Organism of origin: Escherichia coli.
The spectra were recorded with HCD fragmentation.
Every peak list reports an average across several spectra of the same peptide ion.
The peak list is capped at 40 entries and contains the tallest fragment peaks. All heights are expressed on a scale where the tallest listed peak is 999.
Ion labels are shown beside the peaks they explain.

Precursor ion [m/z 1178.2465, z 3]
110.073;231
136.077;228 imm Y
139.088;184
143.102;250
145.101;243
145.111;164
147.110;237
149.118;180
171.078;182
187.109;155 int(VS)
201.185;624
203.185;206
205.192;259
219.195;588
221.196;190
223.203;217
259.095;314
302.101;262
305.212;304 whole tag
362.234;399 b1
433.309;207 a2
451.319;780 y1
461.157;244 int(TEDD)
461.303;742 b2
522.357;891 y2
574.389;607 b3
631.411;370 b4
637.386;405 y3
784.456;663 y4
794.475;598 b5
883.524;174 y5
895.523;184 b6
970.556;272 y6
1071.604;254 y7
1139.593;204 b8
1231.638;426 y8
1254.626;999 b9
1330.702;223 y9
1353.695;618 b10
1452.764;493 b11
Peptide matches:
#1 [iTRAQ8plex]-GVLGYTEDDVVSTDFNGEVC[Carbamidomethyl]TSVFDAK[iTRAQ8plex] (99%)
Chemical formula: C140[13C]14H238N36[15N]2O54S; Calculated mass: 3531.7177 Da; Protein: Glyceraldehyde-3-phosphate dehydrogenase A (gapA, P0A9B2); Position in protein: 270-296; Taxon: Escherichia coli; Order not shown by the fragments: E7-D8, S12-E18